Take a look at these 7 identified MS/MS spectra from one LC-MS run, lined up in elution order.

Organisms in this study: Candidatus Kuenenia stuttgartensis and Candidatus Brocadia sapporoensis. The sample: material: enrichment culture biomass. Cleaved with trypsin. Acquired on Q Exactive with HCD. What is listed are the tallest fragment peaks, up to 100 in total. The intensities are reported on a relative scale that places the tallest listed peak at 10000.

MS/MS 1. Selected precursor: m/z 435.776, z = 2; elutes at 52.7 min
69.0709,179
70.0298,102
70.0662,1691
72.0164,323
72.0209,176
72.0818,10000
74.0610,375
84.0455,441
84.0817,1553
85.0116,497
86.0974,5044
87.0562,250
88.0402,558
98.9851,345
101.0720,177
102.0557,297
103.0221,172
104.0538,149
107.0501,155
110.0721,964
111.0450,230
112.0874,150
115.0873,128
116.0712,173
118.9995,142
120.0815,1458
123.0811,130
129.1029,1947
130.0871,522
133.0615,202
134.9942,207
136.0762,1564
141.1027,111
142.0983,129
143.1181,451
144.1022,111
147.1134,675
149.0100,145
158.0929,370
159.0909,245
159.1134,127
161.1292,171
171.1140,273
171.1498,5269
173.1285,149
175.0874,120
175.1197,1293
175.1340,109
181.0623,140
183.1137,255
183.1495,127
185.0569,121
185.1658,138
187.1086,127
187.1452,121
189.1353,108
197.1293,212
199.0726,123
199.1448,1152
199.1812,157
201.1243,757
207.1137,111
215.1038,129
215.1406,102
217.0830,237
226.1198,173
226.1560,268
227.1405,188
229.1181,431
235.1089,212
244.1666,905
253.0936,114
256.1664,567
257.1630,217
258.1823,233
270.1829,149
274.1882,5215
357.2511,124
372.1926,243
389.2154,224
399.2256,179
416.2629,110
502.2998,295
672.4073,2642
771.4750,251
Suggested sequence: VVGLLDVR - 0.99
Labelled peaks:
72.0818 immonium V
86.0974 immonium L/I
88.0402 immonium D
112.0874 immonium R-NH3
143.1181 GL-CO internal
158.0929 y1-NH3
171.1140 GL internal
171.1498 a2
175.1197 y1
187.1086 DV-CO internal
199.1448 b2
201.1243 LD-CO internal
215.1038 DV internal
229.1181 LD internal
256.1664 b3
257.1630 y2-NH3
270.1829 VGL internal
274.1882 y2
372.1926 y3-NH3
389.2154 y3
399.2256 GLLD internal
502.2998 y4
672.4073 y6
771.4750 y7

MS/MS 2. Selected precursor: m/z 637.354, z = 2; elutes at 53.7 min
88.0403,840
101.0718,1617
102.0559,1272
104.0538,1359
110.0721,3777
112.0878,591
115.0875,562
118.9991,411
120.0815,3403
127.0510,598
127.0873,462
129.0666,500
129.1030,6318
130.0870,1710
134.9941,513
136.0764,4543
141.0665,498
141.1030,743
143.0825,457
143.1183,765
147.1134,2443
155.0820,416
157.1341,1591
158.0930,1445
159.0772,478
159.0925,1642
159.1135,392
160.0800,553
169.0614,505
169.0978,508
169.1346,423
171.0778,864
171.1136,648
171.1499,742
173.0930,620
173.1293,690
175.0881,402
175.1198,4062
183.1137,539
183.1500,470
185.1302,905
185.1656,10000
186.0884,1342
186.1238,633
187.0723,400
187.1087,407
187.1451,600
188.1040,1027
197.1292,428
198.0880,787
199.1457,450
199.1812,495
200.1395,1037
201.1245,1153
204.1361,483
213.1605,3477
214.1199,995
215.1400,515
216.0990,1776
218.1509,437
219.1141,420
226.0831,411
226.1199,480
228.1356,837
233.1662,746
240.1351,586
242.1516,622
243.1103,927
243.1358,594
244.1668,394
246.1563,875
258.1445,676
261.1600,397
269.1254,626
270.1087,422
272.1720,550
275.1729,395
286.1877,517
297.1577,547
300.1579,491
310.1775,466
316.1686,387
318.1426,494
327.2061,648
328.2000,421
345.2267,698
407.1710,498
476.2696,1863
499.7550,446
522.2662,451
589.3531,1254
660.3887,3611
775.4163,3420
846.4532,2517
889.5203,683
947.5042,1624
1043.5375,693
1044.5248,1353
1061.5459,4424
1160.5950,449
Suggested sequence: IVNTADAIMVAR - 0.99
Labelled peaks:
88.0403 immonium D
104.0538 immonium M
112.0878 immonium R-NH3
158.0930 y1-NH3
175.1198 y1
185.1656 a2
213.1605 b2
246.1563 y2
300.1579 DAI internal
310.1775 b3-NH3
316.1686 AIM internal
327.2061 b3
328.2000 y3-NH3
345.2267 y3
476.2696 y4
522.2662 y10-H2O++
589.3531 y5
660.3887 y6
775.4163 y7
846.4532 y8
947.5042 y9
1043.5375 y10-H2O
1044.5248 y10-NH3
1061.5459 y10

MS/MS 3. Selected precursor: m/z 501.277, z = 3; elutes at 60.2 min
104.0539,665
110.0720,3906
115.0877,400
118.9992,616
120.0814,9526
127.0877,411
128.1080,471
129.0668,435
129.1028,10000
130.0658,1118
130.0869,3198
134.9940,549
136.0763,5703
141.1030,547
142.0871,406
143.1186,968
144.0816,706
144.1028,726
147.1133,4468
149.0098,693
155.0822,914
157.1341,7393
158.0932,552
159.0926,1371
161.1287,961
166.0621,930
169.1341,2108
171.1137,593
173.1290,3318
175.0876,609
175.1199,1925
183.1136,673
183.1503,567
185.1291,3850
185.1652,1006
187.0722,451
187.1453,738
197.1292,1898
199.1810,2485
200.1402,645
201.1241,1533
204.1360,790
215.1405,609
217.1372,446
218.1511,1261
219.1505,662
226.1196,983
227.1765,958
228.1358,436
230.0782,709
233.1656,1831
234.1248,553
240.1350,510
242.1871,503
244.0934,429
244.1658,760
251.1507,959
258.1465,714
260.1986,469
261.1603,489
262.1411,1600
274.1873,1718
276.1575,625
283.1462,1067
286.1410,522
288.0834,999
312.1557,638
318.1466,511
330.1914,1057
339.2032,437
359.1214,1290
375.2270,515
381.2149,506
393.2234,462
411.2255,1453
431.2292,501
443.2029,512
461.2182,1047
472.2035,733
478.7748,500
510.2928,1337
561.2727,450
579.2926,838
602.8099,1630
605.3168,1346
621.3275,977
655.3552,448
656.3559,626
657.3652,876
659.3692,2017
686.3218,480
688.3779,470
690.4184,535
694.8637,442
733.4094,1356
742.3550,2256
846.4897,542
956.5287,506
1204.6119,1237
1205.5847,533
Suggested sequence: IAIGDDALKTELDK - 0.99
Labelled peaks:
129.1028 y1-H2O
130.0869 y1-NH3
147.1133 y1
157.1341 a2
185.1291 b2
262.1411 y2
286.1410 IGD internal
288.0834 GDD internal
359.1214 GDDA internal
375.2270 y3
602.8099 y11++
605.3168 y5
694.8637 y13++
733.4094 y6
846.4897 y7
1204.6119 y11

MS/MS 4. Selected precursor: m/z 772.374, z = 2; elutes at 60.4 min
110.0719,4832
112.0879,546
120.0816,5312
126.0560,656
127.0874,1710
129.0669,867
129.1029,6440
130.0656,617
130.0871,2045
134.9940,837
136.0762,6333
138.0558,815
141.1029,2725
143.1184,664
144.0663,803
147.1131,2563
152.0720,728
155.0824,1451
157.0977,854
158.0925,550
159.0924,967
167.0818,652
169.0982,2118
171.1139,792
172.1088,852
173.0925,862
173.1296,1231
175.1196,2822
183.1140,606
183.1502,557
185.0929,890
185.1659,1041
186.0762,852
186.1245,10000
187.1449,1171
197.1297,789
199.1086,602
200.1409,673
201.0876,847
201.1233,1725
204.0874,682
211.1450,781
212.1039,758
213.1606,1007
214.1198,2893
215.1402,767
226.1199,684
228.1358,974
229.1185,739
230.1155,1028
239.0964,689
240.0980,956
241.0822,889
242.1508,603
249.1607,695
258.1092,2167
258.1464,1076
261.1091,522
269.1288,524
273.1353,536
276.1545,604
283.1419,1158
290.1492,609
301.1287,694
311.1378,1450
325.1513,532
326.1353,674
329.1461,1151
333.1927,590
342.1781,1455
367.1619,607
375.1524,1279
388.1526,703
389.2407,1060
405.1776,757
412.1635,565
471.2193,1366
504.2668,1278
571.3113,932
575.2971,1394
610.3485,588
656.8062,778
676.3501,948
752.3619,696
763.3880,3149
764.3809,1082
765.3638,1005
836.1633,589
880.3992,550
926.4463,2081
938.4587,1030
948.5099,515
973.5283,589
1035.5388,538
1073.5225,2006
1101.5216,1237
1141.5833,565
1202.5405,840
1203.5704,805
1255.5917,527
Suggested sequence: NVQEFYSTADIEK - 0.99
Labelled peaks:
120.0816 immonium F
129.1029 y1-H2O
130.0871 y1-NH3
136.0762 immonium Y
147.1131 y1
186.1245 a2
214.1198 b2
258.1464 y2-H2O
276.1545 y2
325.1513 b3-NH3
342.1781 b3
375.1524 STAD internal
389.2407 y3
405.1776 QEF internal
471.2193 b4
504.2668 y4
575.2971 y5
656.8062 y11-H2O++
676.3501 y6
763.3880 y7
926.4463 y8
1073.5225 y9
1202.5405 y10

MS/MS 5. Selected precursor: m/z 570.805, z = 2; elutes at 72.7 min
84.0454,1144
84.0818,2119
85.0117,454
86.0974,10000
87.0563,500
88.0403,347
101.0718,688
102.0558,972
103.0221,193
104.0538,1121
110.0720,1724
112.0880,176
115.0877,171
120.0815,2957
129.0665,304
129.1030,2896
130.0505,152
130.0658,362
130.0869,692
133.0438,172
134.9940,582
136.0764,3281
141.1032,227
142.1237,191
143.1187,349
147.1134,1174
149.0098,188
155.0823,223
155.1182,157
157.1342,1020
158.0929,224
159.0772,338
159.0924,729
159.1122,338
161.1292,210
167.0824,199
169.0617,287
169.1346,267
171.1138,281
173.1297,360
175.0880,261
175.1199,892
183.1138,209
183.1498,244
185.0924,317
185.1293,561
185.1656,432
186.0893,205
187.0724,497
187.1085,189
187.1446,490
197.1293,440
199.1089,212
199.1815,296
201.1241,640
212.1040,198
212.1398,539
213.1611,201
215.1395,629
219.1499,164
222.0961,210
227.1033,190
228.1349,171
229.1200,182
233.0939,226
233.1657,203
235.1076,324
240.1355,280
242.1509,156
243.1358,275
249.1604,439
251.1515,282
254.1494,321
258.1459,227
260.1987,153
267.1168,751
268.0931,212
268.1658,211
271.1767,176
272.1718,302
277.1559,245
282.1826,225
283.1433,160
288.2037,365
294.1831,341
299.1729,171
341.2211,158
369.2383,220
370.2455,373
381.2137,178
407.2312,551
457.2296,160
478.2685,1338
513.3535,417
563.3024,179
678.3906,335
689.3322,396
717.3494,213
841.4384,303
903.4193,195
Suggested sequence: EGIYSIPSFK - 0.99
Labelled peaks:
84.0454 immonium E-H2O
84.0818 immonium K-NH3
86.0974 immonium L/I
102.0558 a1
120.0815 immonium F
129.1030 y1-H2O
130.0869 y1-NH3
136.0764 immonium Y
143.1187 GI-CO internal
147.1134 y1
159.0772 a2
167.0824 PS-H2O internal
169.0617 b2-H2O
171.1138 GI internal
173.1297 SI-CO internal
183.1138 SI-H2O internal
185.0924 PS internal
187.0724 b2
201.1241 SI internal
235.1076 SF internal
277.1559 y2-NH3
294.1831 y2
381.2137 y3
478.2685 y4
678.3906 y6

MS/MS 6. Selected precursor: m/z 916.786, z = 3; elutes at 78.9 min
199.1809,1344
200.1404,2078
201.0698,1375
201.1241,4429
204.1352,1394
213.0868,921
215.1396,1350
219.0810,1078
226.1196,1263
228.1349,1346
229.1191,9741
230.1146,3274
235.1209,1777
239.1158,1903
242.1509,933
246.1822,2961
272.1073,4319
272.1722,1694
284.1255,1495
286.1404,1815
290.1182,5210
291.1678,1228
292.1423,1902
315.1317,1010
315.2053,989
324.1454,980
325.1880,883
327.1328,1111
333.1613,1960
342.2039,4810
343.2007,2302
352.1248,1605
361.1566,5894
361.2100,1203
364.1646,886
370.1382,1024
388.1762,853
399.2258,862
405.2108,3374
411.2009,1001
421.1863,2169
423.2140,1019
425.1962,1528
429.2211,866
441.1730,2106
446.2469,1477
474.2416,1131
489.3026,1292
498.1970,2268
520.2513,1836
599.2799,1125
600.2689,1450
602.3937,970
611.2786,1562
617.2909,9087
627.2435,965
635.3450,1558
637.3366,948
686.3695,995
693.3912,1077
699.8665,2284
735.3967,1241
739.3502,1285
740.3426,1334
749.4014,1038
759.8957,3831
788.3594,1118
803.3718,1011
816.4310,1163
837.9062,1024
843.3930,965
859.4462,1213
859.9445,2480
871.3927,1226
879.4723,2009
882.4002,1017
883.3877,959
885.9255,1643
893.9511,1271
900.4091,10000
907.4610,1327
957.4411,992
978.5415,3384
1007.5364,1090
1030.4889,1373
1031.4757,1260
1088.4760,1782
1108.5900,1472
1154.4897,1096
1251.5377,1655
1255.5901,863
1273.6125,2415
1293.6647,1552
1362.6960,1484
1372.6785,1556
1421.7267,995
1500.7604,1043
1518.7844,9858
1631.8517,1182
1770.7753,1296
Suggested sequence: MSAAIQGGSGAGELPGAGQTFEEIKDVK - 0.90
Labelled peaks:
201.0698 b2-H2O
219.0810 b2
226.1196 PGA internal
230.1146 SAA internal
246.1822 y2
272.1073 b3-H2O
290.1182 b3
315.1317 GAGE internal
333.1613 a4
343.2007 y3-H2O
361.1566 b4
361.2100 y3
411.2009 PGAGQ internal
446.2469 a5
474.2416 b5
489.3026 y4
602.3937 y5
759.8957 y14++
803.3718 b9
816.4310 y15++
1007.5364 y8
1108.5900 y9
1293.6647 y11
1421.7267 y13
1500.7604 y14-H2O
1518.7844 y14
1631.8517 y15

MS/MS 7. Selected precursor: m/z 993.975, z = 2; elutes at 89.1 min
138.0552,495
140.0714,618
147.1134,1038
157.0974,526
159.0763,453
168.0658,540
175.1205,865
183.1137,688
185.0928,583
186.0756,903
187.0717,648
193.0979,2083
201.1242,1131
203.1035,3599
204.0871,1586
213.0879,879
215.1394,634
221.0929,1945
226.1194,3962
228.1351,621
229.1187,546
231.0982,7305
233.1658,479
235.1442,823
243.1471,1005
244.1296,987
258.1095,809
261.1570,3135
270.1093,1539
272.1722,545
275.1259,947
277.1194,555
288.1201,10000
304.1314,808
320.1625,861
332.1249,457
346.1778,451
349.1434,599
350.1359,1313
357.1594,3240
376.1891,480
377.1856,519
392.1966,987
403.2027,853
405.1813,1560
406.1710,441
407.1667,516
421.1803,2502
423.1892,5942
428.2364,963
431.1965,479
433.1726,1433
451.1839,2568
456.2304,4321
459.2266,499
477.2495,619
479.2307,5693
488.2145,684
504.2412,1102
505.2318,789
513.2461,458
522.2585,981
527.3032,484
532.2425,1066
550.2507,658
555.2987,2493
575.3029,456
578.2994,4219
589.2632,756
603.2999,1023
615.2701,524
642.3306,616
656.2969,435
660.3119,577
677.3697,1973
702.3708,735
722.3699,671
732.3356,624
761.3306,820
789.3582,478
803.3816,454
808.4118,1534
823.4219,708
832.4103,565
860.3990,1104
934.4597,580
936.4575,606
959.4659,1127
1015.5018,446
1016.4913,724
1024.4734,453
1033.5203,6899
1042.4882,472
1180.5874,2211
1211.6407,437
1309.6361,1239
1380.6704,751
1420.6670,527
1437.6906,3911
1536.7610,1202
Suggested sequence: TEGYVGAEFPQMVVSMNK - 0.99
Labelled peaks:
147.1134 y1
157.0974 VG internal
159.0763 EG-CO internal
187.0717 EG internal
193.0979 GY-CO internal
203.1035 a2
213.0879 b2-H2O
221.0929 GY internal
226.1194 PQ internal
228.1351 VGA internal
231.0982 b2
243.1471 y2-H2O
244.1296 y2-NH3
258.1095 GAE internal
261.1570 y2
270.1093 b3-H2O
277.1194 EF internal
288.1201 b3
320.1625 GYV internal
332.1249 EGY-H2O internal
350.1359 EGY internal
357.1594 PQM internal
377.1856 GYVG internal
392.1966 y3
405.1813 GAEF internal
423.1892 a4
433.1726 b4-H2O
451.1839 b4
456.2304 PQMV internal
479.2307 y4
522.2585 a5
532.2425 b5-H2O
550.2507 b5
555.2987 PQMVV internal
578.2994 y5
589.2632 b6-H2O
642.3306 PQMVVS internal
677.3697 y6
808.4118 y7
1015.5018 y9-H2O
1016.4913 y9-NH3
1033.5203 y9
1180.5874 y10
1309.6361 y11
1380.6704 y12
1420.6670 y13-NH3
1437.6906 y13
1536.7610 y14